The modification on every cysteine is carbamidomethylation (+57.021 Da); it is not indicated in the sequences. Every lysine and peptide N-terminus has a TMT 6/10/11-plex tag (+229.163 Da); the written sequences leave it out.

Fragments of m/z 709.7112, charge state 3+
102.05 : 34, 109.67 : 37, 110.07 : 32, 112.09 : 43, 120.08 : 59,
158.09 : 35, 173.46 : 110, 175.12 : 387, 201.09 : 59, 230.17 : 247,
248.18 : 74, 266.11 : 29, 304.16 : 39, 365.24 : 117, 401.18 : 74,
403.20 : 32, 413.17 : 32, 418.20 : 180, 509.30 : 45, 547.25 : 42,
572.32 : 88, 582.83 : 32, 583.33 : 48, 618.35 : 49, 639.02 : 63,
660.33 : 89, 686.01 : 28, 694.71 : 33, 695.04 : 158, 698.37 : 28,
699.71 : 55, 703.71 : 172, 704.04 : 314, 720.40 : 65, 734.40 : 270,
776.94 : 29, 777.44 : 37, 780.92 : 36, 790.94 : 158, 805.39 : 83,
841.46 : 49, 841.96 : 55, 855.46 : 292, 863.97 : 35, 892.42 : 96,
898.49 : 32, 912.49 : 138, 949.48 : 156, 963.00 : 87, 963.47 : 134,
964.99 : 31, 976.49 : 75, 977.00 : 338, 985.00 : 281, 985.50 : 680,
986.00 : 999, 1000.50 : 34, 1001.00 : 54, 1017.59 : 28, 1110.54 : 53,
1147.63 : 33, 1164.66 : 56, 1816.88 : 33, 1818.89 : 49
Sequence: Q(-nh3)TAEYSAFKLENER
Certainty: 0.70
Observed mass: 2126.112 Da
Matched peaks: 102.05 -> immonium E, 112.09 -> immonium R-NH3, 120.08 -> immonium F, 158.09 -> y1-NH3, 175.12 -> y1, 201.09 -> int. AE, 230.17 -> tag ion, 304.16 -> y2, 401.18 -> y3-NH3, 418.20 -> y3, 509.30 -> y6++, 547.25 -> y4, 582.83 -> y7++, 618.35 -> y8++, 660.33 -> y5, 703.71 -> precursor-H2O+++, 704.04 -> precursor-NH3+++, 734.40 -> b9++, 790.94 -> b10++, 805.39 -> b5, 855.46 -> b11++, 892.42 -> b6, 912.49 -> b12++, 963.47 -> b7, 977.00 -> b13++, 1017.59 -> y6, 1110.54 -> b8, 1147.63 -> y7-NH3, 1164.66 -> y7

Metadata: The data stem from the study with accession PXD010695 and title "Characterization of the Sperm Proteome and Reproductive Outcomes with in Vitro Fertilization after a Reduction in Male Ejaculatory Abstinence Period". This one is from Homo sapiens. Experimental condition: material: sperm from semen; clinical group: normal. The digest was prepared with trypsin. For these measurements the instrument was Orbitrap Fusion and fragmentation was done by HCD.